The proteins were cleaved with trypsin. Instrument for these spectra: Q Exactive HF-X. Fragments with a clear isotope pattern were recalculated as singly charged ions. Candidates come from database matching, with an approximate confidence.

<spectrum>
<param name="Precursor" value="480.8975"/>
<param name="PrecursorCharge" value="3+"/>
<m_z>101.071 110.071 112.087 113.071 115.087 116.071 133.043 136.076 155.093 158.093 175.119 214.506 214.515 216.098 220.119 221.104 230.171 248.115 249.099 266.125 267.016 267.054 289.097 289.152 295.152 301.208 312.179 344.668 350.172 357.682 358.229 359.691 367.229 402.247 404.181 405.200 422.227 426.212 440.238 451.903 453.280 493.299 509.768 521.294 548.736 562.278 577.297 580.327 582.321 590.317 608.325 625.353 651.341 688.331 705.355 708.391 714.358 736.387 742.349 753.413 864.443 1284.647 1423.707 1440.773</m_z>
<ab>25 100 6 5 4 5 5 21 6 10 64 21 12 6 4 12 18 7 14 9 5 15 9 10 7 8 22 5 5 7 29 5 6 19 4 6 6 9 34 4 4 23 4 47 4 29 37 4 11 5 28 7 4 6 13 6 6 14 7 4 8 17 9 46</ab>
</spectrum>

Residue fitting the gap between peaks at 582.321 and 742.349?
The residue mass of cysteine (C) with carbamidomethylation is 160.031, which matches the gap of 160.028.

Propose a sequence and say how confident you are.
1) (tmt)-HTGGC(cam)HC(cam)GAVR [very high]

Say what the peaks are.
110.07 is imm(H) | 112.09 is imm(R-NH3) | 133.04 is imm(C(cam)) | 158.09 is y_1-NH3 | 175.12 is y_1 | 216.10 is int. TGG | 230.17 is whole tag | 289.10 is int. C(cam)GA | 350.17 is y_6(2+) | 367.23 is b_1 | 402.25 is y_4 | 548.74 is b_8(2+) | 562.28 is y_5 | 582.32 is b_4 | 714.36 is a_5 | 742.35 is b_5

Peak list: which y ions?
y1, y4, y5 and y6.

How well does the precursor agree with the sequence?
Theoretical m/z 480.8977; mass error -0.5 ppm.

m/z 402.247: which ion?
m/z 402.247 is identified as y_4, representing the last 4 residues (GAVR), charge 1+.